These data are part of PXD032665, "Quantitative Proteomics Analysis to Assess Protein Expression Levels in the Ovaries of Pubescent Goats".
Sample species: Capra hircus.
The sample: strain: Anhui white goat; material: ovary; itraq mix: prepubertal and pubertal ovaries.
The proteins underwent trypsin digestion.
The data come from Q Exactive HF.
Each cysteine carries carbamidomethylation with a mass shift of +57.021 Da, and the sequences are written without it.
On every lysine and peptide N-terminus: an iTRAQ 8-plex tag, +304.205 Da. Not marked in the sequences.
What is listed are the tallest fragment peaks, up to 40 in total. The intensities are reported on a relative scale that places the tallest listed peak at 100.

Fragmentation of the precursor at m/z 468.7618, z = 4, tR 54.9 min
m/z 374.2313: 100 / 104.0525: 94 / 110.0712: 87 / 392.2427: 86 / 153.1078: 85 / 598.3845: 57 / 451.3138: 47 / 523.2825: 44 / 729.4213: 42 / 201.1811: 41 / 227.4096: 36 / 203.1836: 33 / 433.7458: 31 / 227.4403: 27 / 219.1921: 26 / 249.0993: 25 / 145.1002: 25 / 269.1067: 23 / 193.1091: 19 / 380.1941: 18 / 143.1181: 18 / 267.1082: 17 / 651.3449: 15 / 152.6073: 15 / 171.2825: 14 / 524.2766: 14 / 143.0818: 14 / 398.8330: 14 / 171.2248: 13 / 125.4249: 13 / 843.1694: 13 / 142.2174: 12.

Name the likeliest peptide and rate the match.
SMAGILEHMFK
Probability correct: 99%

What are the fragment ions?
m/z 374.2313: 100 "n/a" / 104.0525: 94 "immonium M" / 110.0712: 87 "immonium H" / 392.2427: 86 "b1" / 153.1078: 85 "n/a" / 598.3845: 57 "y2" / 451.3138: 47 "y1" / 523.2825: 44 "b2" / 729.4213: 42 "y3" / 201.1811: 41 "n/a" / 227.4096: 36 "n/a" / 203.1836: 33 "n/a" / 433.7458: 31 "y4^2" / 227.4403: 27 "n/a" / 219.1921: 26 "n/a" / 249.0993: 25 "internal-EH-18" / 145.1002: 25 "n/a" / 269.1067: 23 "internal-HM" / 193.1091: 19 "n/a" / 380.1941: 18 "internal-LEH" / 143.1181: 18 "n/a" / 267.1082: 17 "internal-EH" / 651.3449: 15 "b4" / 152.6073: 15 "n/a" / 171.2825: 14 "n/a" / 524.2766: 14 "n/a" / 143.0818: 14 "n/a" / 398.8330: 14 "n/a" / 171.2248: 13 "n/a" / 125.4249: 13 "n/a" / 843.1694: 13 "n/a" / 142.2174: 12 "n/a".

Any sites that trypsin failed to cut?
The peptide contains none.